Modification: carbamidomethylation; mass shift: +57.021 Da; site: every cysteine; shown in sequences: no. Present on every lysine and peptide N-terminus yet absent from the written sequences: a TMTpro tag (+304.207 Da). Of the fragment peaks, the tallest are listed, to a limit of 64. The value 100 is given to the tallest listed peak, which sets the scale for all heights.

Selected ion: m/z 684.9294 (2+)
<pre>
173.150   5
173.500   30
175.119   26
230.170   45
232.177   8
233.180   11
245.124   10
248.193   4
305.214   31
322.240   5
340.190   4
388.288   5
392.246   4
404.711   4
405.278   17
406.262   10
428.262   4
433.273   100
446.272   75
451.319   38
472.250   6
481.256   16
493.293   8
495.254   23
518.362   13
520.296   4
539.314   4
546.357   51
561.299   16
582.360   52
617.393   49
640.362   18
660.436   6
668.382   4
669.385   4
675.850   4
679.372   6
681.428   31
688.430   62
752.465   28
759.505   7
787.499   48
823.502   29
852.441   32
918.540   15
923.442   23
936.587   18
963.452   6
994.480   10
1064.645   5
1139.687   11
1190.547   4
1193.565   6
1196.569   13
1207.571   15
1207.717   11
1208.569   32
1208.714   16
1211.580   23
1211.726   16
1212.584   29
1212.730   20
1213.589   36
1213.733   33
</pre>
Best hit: QIAAVMK
Match confidence: 99%
Monoisotopic mass: 1367.8456 Da | Mass error: -1.0 ppm | Protein match: Aspartate aminotransferase, cytoplasmic (Got1, P13221) | Location: 208-214 | Organism: Rattus norvegicus
Peaks accounted for: [(305.214, "whole tag"), (405.278, "a1"), (433.273, "b1"), (451.319, "y1"), (518.362, "a2"), (546.357, "b2"), (582.360, "y2"), (617.393, "b3"), (660.436, "a4"), (681.428, "y3"), (688.430, "b4"), (752.465, "y4"), (759.505, "a5"), (787.499, "b5"), (823.502, "y5"), (918.540, "b6"), (936.587, "y6")]

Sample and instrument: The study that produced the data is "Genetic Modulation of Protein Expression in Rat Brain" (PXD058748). The sample under study is from Rattus norvegicus. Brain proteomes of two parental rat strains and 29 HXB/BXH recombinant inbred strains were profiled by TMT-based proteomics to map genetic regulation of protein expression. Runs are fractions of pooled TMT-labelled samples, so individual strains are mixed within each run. Recorded for this sample: material: whole brain. Protein cleavage by trypsin. Measured on Orbitrap Fusion (HCD).